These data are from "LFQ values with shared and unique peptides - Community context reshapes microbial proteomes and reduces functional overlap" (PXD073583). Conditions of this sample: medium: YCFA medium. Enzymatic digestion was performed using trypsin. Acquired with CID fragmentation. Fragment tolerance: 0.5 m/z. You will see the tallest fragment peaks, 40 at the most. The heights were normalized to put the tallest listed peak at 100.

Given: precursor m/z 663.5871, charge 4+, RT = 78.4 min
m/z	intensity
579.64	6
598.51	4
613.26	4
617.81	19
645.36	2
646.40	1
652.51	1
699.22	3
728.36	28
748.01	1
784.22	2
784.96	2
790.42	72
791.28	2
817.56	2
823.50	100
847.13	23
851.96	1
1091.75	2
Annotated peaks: 598.51 -> y10++; 617.81 -> y16+++; 699.22 -> y18+++; 728.36 -> y19+++; 790.42 -> y20+++; 823.50 -> y21+++; 847.13 -> y22+++
Peptide matches: {"IAVWSDEDLKDLAPFDAIDDFKK": "90%"}
Molecular formula: C122H183N27O39
Theoretical neutral mass: 2650.3166 Da
Mass error: +1.0 ppm
Intensity explained: 91%
Bonds covered: 7 of 22
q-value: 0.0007
Source protein: Pyruvate:ferredoxin oxidoreductase (SAMN02745229_01393, A0A1M5XY24)
Residues whose order the peaks leave open: D6-E7, D8-A13, P14-K23